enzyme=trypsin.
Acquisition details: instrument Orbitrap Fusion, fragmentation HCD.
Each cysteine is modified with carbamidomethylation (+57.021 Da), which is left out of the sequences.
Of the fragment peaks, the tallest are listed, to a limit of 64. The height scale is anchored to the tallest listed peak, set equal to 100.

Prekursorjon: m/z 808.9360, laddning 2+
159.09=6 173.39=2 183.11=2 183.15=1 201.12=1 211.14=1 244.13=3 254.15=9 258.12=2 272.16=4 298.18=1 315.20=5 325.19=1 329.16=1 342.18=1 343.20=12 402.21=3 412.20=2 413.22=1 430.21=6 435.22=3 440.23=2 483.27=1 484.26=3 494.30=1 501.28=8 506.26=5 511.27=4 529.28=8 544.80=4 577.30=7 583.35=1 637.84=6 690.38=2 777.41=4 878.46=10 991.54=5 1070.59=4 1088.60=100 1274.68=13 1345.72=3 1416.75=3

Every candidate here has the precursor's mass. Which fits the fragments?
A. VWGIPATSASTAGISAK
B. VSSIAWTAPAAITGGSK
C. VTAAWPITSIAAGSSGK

C, sequence VTAAWPITSIAAGSSGK. Matching b and y ions: 2 for A, 0 for B and 17 for C.

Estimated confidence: very high
Fragment matches: 159.09 is imm. W, 183.11 is b2-H2O, 183.15 is internal-PI-CO, 201.12 is b2, 211.14 is internal-PI, 244.13 is internal-TAA, 254.15 is b3-H2O, 258.12 is internal-AW, 272.16 is b3, 315.20 is a4, 325.19 is b4-H2O, 329.16 is internal-AAW, 343.20 is b4, 430.21 is internal-TAAW, 435.22 is y5, 501.28 is a5, 506.26 is y6, 511.27 is b5-H2O, 529.28 is b5, 544.80 is y12++, 577.30 is y7, 583.35 is internal-PITSIA, 637.84 is y13++, 690.38 is y8, 777.41 is y9, 878.46 is y10, 991.54 is y11, 1070.59 is y12-H2O, 1088.60 is y12, 1274.68 is y13, 1345.72 is y14, 1416.75 is y15